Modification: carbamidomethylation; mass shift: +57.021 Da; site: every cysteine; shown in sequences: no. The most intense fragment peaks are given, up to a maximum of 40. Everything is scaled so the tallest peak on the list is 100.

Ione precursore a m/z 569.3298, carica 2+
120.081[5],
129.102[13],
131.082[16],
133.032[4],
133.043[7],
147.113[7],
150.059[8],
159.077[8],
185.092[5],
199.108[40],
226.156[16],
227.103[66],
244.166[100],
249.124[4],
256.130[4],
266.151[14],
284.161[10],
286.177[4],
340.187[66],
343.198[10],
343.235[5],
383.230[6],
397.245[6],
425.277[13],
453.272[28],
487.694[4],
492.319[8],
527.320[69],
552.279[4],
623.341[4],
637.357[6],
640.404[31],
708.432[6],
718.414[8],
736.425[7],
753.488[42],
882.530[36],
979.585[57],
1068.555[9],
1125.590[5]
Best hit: SAPELLPSVPK, secure, 99%
Modified residues: none
Formula: C52H88N12O16
Calculated mass: 1136.6441 Da
Mass error: +0.8 ppm
Protein: ATP synthase F(0) complex subunit B1, mitochondrial (asb-1, Q20053)
Observed mass: 1136.645 Da
Specificity: one end was not made by the enzyme
Assigned peaks:
| m/z | ion |
|---|---|
| 129.102 | y1-H2O |
| 131.082 | a2 |
| 147.113 | y1 |
| 159.077 | b2 |
| 185.092 | internal PS |
| 199.108 | internal PE-CO |
| 226.156 | y2-H2O |
| 227.103 | internal PE |
| 244.166 | y2 |
| 256.130 | b3 |
| 266.151 | internal PSV-H2O |
| 284.161 | internal PSV |
| 340.187 | internal PEL |
| 343.235 | y3 |
| 397.245 | internal LPSV |
| 453.272 | internal PELL |
| 527.320 | y5 |
| 637.357 | internal PELLPS |
| 640.404 | y6 |
| 753.488 | y7 |
| 882.530 | y8 |
| 979.585 | y9 |

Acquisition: Origin (species): Caenorhabditis elegans. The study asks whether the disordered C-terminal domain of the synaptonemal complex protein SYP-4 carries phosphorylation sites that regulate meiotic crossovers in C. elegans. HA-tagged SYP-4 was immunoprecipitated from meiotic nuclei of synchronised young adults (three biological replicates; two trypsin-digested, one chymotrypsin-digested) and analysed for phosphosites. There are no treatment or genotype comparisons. Sample conditions: strain: syp-4::ha(ie29); gfp::cosa-1(meIs8); genotype: HA-tagged SYP-4, GFP-tagged COSA-1; material: meiotic nuclei from germline; time: young adult (48 hours after L1); medium: peptone-enriched nematode growth medium with E. coli OP50; treatment: bait: anti-HA antibody (SYP-4::HA); extract: anti-HA immunoprecipitation, in-gel digestion. Protein digestion was performed with chymotrypsin.